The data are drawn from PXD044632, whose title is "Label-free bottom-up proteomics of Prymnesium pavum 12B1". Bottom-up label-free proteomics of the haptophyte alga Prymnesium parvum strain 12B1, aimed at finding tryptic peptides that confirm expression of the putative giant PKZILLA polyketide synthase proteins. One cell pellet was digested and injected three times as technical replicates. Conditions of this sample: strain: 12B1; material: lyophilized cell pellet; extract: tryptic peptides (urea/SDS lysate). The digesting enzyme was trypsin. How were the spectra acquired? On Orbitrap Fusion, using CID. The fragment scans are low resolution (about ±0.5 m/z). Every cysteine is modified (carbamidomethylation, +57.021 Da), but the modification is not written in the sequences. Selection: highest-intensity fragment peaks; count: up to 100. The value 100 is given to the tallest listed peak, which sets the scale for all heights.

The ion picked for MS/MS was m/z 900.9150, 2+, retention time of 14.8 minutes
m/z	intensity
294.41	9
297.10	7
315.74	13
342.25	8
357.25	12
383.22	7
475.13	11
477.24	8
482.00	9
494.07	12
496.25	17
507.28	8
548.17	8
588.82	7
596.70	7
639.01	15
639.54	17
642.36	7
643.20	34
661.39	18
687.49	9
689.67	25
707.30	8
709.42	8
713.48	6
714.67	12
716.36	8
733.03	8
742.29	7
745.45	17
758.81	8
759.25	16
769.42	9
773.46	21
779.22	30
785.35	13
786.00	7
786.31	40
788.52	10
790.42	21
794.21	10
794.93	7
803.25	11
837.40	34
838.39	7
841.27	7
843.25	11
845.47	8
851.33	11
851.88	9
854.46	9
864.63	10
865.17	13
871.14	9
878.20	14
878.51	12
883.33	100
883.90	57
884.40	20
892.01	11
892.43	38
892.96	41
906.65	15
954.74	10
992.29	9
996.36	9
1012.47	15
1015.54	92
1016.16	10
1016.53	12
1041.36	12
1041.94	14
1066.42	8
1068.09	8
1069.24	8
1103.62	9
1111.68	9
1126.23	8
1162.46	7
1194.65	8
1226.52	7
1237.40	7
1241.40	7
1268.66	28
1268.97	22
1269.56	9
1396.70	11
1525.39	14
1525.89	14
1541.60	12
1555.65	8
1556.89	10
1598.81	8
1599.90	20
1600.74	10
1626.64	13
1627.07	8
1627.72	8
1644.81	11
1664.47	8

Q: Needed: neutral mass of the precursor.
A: (m/z − 1.00728) × 2 = 1799.815 Da.

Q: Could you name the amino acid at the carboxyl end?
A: R, arginine.

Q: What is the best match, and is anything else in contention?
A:
  MQQQGGRPQGGQGNMAR: confident, 99%

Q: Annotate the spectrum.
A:
mz,ion
548.17,y5
643.20,y13^2
716.36,y7-NH3
769.42,b7-NH3
773.46,y8-NH3
786.31,b7
790.42,y8
883.33,b8
892.01,prec-H2O^2
1015.54,y10
1268.66,y13-NH3
1396.70,y14-NH3 or a14
1541.60,y15
1555.65,b15
1598.81,a16
1626.64,b16

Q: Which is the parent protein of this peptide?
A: Polyadenylate-binding protein (AB1Y20_007523, A0AB34IY51), residues 461 to 477.

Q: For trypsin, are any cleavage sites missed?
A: None.